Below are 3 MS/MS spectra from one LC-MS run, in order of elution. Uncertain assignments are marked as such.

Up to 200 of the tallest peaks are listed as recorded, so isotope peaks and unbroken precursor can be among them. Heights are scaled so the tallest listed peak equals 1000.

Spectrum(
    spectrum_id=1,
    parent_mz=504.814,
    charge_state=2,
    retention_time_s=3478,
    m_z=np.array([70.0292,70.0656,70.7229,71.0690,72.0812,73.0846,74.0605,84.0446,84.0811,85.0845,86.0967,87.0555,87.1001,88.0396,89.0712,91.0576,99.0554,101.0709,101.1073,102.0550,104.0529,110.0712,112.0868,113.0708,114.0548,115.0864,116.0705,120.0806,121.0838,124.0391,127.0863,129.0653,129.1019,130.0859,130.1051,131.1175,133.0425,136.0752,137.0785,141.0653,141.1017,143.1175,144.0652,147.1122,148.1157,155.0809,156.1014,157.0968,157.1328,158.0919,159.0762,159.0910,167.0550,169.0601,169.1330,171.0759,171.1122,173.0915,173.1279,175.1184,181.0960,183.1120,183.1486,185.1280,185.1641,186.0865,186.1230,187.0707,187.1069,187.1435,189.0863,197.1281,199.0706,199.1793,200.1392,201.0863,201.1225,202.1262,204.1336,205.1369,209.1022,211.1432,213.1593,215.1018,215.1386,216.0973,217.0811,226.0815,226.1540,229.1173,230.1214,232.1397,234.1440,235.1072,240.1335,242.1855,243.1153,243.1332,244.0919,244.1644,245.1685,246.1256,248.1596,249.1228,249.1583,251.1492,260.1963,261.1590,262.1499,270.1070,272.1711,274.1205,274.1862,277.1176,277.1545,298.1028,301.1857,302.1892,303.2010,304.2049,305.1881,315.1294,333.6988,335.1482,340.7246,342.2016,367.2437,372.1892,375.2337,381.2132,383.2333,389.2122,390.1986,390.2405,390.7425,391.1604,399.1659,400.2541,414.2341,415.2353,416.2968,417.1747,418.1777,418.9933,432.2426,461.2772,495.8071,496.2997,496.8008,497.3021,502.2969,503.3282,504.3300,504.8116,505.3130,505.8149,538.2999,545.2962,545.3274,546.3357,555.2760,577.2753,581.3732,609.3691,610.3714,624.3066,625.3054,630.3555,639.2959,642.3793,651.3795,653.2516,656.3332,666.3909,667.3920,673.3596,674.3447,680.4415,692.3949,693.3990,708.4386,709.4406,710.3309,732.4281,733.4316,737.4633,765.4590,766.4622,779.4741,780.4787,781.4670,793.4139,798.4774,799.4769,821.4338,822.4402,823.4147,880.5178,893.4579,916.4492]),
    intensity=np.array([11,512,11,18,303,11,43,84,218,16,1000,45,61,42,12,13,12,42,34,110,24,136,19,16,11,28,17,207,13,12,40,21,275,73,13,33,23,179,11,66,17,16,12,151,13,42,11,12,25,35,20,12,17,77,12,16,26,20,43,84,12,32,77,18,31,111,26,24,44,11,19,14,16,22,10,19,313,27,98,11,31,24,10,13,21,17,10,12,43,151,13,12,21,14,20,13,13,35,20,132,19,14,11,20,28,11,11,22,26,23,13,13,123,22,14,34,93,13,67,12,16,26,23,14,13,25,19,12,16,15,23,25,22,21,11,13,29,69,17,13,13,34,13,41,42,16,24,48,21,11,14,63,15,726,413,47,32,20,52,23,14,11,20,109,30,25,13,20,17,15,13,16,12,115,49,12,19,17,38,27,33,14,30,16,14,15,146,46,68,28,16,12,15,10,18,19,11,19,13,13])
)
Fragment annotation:
* 147.1122 = y1 +K
* 244.1644 = y2 +P
* 301.1857 = y3 +G
* 400.2541 = y4 +V
* 642.3793 = y6 +LE
* 798.4774 = y7 +R
* 211.1432 = b2 +PI
* 367.2437 = b3 +R
* 609.3691 = b5 +LE
* 305.1881 = b5 2+
* 708.4386 = b6 +V
* 765.4590 = b7 +G
* 383.2333 = b7 2+
* 129.1019 = y1-H2O
* 130.0859 = y1-NH3
* 226.1540 = y2-H2O
* 183.1486 = a2
* 581.3732 = a5
* 680.4415 = a6
* 737.4633 = a7
* 495.8071 = precursor-H2O 2+
* 496.2997 = precursor-NH3 2+
* 504.8116 = precursor 2+
* 342.2016 = internal-LEV
* 70.0656 = P immonium
* 72.0812 = V immonium
* 84.0446 = E-H2O immonium
* 84.0811 = K-NH3 immonium
* 86.0967 = L/I immonium
* 101.1073 = K immonium
* 102.0550 = E immonium
* 112.0868 = R-NH3 immonium
* 71.0690 = P immonium isotope
* 73.0846 = V immonium isotope
* 85.0845 = K-NH3 immonium isotope
* 87.1001 = L/I immonium isotope
* 130.1051 = y1-H2O isotope
* 148.1157 = y1 isotope
* 245.1685 = y2 isotope
* 302.1892 = y3 isotope
* 496.8008 = precursor-NH3 2+ isotope
* 497.3021 = precursor-NH3 2+ 2nd isotope
* 505.3130 = precursor 2+ isotope
* 505.8149 = precursor 2+ 2nd isotope
* 610.3714 = b5 isotope
* 709.4406 = b6 isotope
* 766.4622 = b7 isotope
* 799.4769 = y7 isotope
Best hit: PIRLEVGPK (prob. 0.99)
Modifications: none
Chemical formula: C46H81N13O12
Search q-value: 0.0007

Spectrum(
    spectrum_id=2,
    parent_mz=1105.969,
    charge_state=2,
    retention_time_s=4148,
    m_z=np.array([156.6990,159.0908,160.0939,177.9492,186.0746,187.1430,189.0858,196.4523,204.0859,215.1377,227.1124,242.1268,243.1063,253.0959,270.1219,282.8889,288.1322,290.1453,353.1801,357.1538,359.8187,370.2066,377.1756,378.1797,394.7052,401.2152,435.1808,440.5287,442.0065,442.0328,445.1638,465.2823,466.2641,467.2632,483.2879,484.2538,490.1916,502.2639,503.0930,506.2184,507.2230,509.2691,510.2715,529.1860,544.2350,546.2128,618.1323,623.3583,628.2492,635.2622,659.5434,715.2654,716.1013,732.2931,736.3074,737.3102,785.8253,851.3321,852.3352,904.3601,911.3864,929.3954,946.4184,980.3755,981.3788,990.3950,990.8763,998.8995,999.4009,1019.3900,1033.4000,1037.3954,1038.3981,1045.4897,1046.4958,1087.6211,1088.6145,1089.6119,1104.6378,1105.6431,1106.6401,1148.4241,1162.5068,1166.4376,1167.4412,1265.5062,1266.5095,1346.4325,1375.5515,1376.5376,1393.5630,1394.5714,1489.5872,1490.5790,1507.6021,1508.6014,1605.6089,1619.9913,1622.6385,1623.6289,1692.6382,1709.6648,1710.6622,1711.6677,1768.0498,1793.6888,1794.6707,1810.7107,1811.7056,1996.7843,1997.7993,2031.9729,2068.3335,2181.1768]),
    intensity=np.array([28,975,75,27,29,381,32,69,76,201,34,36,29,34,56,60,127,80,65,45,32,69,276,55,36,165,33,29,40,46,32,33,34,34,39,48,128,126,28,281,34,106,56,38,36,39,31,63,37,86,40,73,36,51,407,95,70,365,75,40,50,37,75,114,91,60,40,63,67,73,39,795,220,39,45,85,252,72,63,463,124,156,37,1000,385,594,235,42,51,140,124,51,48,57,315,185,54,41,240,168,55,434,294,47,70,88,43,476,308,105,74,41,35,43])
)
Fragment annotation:
* 290.1453 = y2 +RD
* 377.1756 = y3 +S
* 506.2184 = y4 +E
* 635.2622 = y5 +E
* 736.3074 = y6 +T
* 851.3321 = y7 +D
* 980.3755 = y8 +E
* 1037.3954 = y9 +G
* 1166.4376 = y10 +E
* 1265.5062 = y11 +V
* 1393.5630 = y12 +Q
* 1507.6021 = y13 +N
* 1622.6385 = y14 +D
* 1709.6648 = y15 +S
* 1810.7107 = y16 +T
* 1996.7843 = y17 +W
* 998.8995 = y17 2+
* 215.1377 = b2 +TL
* 401.2152 = b3 +W
* 502.2639 = b4 +T
* 946.4184 = b8
* 1045.4897 = b9 +V
* 1019.3900 = y9-H2O
* 1148.4241 = y10-H2O
* 1375.5515 = y12-H2O
* 1376.5376 = y12-NH3
* 1489.5872 = y13-H2O
* 1490.5790 = y13-NH3
* 1605.6089 = y14-NH3
* 1692.6382 = y15-NH3
* 1793.6888 = y16-NH3
* 484.2538 = b4-H2O
* 929.3954 = b8-NH3
* 187.1430 = a2
* 189.0858 = internal-TS
* 243.1063 = internal-NQ
* 270.1219 = internal-WT-H2O
* 288.1322 = internal-WT
* 445.1638 = internal-SDNQ
* 490.1916 = internal-WTSD
* 159.0908 = W immonium
* 160.0939 = W immonium isotope
* 378.1797 = y3 isotope
* 507.2230 = y4 isotope
* 737.3102 = y6 isotope
* 852.3352 = y7 isotope
* 981.3788 = y8 isotope
* 999.4009 = y17 2+ isotope
* 1038.3981 = y9 isotope
* 1046.4958 = b9 isotope
* 1167.4412 = y10 isotope
* 1266.5095 = y11 isotope
* 1394.5714 = y12 isotope
* 1508.6014 = y13 isotope
* 1623.6289 = y14 isotope
* 1710.6622 = y15 isotope
* 1711.6677 = y15 2nd isotope
* 1811.7056 = y16 isotope
* 1997.7993 = y17 isotope
Best hit: TLWTSDNQVEGEDTEESRD (prob. 0.99)
Modifications: none
Chemical formula: C89H135N25O41
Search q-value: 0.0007

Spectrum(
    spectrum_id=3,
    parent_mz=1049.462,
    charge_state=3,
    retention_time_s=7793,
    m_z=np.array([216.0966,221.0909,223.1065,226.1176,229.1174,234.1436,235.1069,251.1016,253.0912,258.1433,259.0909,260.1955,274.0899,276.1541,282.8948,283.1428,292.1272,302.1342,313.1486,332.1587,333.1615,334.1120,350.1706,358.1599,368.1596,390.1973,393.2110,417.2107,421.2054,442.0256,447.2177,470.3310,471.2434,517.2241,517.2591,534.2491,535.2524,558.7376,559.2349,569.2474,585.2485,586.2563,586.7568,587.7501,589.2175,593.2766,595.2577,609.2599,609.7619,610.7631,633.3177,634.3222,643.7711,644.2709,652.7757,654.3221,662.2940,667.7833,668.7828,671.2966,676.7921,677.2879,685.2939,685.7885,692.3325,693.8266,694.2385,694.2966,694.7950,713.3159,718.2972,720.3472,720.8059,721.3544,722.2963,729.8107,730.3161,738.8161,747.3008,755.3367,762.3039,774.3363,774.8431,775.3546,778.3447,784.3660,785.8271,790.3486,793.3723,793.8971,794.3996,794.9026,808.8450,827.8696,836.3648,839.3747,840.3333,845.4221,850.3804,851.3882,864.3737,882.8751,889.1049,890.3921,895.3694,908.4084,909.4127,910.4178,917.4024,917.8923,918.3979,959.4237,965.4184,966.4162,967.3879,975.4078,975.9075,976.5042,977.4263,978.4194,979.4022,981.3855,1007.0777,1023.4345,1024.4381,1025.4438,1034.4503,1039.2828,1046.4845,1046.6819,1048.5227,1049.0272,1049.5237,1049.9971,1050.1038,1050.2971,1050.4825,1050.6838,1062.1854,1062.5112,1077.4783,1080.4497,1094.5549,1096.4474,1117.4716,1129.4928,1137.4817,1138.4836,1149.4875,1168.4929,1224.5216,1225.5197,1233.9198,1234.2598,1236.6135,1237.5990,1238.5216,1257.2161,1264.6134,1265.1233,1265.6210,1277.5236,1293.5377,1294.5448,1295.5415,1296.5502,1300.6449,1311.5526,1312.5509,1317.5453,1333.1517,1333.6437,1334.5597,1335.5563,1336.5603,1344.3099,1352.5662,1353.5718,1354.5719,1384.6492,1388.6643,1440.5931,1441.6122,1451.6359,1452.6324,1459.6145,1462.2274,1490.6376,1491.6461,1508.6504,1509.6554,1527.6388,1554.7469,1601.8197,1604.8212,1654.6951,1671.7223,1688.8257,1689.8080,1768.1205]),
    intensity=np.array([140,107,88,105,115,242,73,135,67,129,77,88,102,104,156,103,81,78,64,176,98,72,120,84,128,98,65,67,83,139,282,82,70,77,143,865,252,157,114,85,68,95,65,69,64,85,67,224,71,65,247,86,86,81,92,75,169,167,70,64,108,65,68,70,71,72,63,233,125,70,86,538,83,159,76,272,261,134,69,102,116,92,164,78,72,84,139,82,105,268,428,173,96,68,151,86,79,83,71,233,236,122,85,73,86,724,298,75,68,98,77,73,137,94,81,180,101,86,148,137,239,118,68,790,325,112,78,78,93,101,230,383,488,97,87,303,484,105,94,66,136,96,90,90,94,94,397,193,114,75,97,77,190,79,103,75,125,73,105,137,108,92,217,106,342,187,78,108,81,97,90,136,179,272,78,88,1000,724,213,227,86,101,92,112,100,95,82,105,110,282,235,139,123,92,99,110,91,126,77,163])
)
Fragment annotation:
* 276.1541 = y2 +EK
* 390.1973 = y3 +N
* 447.2177 = y4 +G
* 534.2491 = y5 +S
* 633.3177 = y6 +V
* 720.3472 = y7 +S
* 917.4024 = y18 2+
* 350.1706 = b3 +VSY
* 421.2054 = b4 +A
* 793.3723 = b8
* 908.4084 = b9 +D
* 965.4184 = b10 +G
* 1096.4474 = b11 +M
* 1224.5216 = b13 +AG
* 1311.5526 = b14 +S
* 258.1433 = y2-H2O
* 517.2241 = y5-NH3
* 332.1587 = b3-H2O
* 775.3546 = b8-H2O
* 890.3921 = b9-H2O
* 1149.4875 = b12-H2O
* 1293.5377 = b14-H2O
* 1440.5931 = b15-H2O
* 393.2110 = a4
* 216.0966 = internal-AGS
* 292.1272 = internal-GSF
* 368.1596 = internal-FYG
* 535.2524 = y5 isotope
* 634.3222 = y6 isotope
* 721.3544 = y7 isotope
* 909.4127 = b9 isotope
* 910.4178 = b9 2nd isotope
* 966.4162 = b10 isotope
* 1225.5197 = b13 isotope
* 1294.5448 = b14-H2O isotope
* 1295.5415 = b14-H2O 2nd isotope
* 1296.5502 = b14-H2O 3rd isotope
* 1312.5509 = b14 isotope
Best hit: VSYASDGLDGMAGSFYGVGGTNNGM(+15.99)SVSGNEK selected as M+2 (prob. 0.60); VSYASDGLDGMAGSFYGVGGTNN(+0.98)GM(+15.99)SVSGNEK selected as M+1 (prob. 0.15); VSYASDGLDGM(+15.99)AGSFYGVGGTNNGMSVSGNEK selected as M+2 (prob. 0.10)

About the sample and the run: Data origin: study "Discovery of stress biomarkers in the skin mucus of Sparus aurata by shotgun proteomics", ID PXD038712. The sample analysed here came from Sparus aurata. The sample: material: skin mucus; treatment: hypoxia. Protease used: trypsin. Which instrument? Q Exactive.